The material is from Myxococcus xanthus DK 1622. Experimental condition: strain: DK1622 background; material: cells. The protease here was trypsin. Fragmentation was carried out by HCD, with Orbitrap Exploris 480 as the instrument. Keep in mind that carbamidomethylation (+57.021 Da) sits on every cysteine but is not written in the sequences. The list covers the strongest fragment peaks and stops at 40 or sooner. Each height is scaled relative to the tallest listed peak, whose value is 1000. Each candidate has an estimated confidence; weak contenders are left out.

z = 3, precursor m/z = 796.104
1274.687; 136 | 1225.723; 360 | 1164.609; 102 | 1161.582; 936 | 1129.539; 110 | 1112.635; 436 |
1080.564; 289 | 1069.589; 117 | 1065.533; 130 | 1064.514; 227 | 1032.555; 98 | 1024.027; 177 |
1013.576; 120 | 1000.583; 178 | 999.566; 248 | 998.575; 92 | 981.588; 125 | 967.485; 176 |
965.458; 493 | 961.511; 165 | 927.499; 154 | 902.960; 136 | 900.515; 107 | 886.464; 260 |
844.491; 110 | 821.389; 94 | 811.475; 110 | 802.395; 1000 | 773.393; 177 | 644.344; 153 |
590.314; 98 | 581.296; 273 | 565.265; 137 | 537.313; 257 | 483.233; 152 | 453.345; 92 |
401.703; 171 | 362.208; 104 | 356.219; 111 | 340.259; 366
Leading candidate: IILIEGMDKVLPVYPDDLSQK, probability 99%
Elemental formula: C109H180N24O33S
Monoisotopic mass: 2385.2865 Da
Bonds covered: 12 of 20
From protein: NADH:ubiquinone reductase (non-electrogenic) (MXAN_1442, Q1DCC4)
Protein positions: 202-222
Organism: Myxococcus xanthus
Measured neutral mass: 2385.290 Da
Order not fixed by the main ion series: G6-K9, P15-D16, D17-L18, S19-K21
What each peak is: 340.26 (b3); 356.22 (int LIE); 362.21 (y3); 401.70 (y7^2); 453.35 (b4); 483.23 (y8^2); 581.30 (y10^2); 590.31 (y5); 802.40 (y7); 902.96 (y16^2); 965.46 (y8); 967.49 (y17^2); 1013.58 (b9); 1024.03 (y18^2); 1064.51 (y9); 1080.56 (y19^2); 1112.64 (b10); 1161.58 (y10); 1225.72 (b11); 1274.69 (y11)